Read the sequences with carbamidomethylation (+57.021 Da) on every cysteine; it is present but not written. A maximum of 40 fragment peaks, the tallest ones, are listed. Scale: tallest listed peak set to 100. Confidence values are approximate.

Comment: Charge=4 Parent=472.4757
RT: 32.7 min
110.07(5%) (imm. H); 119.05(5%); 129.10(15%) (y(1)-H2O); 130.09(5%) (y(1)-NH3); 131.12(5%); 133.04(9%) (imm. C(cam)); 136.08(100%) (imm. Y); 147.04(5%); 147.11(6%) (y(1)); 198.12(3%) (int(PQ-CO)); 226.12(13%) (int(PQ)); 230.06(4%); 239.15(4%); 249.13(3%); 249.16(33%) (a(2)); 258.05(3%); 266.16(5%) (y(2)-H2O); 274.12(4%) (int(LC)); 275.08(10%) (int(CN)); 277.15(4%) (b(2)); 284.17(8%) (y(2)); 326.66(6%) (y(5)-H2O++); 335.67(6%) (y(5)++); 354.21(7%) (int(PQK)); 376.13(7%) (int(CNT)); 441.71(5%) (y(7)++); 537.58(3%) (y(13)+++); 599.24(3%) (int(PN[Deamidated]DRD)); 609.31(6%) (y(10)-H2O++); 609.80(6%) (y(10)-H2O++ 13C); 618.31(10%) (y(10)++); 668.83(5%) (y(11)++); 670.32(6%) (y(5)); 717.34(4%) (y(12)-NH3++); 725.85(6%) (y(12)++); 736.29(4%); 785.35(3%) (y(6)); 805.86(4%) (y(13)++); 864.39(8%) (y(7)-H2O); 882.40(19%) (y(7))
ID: YLCNTPQKPN[Deamidated]DRDHK
Estimated confidence: 99%
Elemental formula: C79H123N25O27S | Calculated mass: 1885.8741 Da | Explained intensity: 91% | Cleavages seen: 9 of 14 | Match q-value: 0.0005 | From protein: Long-chain fatty acid transport protein 2 (Slc27a2, O35488)

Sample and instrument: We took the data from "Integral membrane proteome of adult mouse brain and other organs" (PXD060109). Source species: Mus musculus. The sample: genotype: wild type; material: kidney; extract: integral membrane fraction (carbonate-extracted); time: adult. For digestion, trypsin was used.